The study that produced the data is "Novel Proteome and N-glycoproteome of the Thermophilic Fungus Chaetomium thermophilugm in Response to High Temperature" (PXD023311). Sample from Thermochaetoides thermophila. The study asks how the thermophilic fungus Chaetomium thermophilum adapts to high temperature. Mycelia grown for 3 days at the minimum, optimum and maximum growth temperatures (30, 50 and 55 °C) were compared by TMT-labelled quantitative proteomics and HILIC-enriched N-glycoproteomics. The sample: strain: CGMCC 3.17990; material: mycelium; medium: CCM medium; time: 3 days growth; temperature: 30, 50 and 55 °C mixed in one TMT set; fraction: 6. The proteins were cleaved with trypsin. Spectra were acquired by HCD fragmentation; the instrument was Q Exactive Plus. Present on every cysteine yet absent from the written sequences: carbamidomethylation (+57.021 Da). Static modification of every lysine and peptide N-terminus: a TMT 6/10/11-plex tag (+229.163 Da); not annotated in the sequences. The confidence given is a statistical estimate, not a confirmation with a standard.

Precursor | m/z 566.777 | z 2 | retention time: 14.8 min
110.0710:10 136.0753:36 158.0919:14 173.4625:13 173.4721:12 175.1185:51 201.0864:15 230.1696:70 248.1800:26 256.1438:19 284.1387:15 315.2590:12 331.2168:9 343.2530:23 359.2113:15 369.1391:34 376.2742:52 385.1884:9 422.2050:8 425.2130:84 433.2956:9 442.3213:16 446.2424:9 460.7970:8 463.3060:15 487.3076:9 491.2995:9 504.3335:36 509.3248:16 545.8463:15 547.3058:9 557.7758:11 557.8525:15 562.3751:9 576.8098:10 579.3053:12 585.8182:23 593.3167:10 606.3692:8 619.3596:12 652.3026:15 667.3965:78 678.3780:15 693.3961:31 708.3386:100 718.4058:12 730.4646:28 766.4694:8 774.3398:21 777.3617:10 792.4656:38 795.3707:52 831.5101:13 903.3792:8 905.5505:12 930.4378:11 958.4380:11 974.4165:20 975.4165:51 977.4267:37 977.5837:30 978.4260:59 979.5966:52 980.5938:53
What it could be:
#1 ESFDSYR, probability 99%
PTMs: only the fixed ones; Matched intensity: 33%; Bonds covered: 6 of 6; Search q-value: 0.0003; Protein match: Uncharacterized protein (CTHT_0003120, G0RZI9); Position in protein: 117-123; Species: Chaetomium thermophilum; Precursor neutral mass: 1131.539 Da; Residues the ladder does not order: none
Peaks accounted for: {"b4": 708.3386, "y3": 425.2130, "whole tag": 230.1696, "b5": 795.3707, "y1": 175.1185, "Y immonium": 136.0753, "y6": 774.3398, "b1": 359.2113, "y1-NH3": 158.0919, "b6": 958.4380, "precursor-H2O++": 557.7758, "a6": 930.4378, "b5-H2O": 777.3617, "b3": 593.3167, "b2": 446.2424, "a1": 331.2168}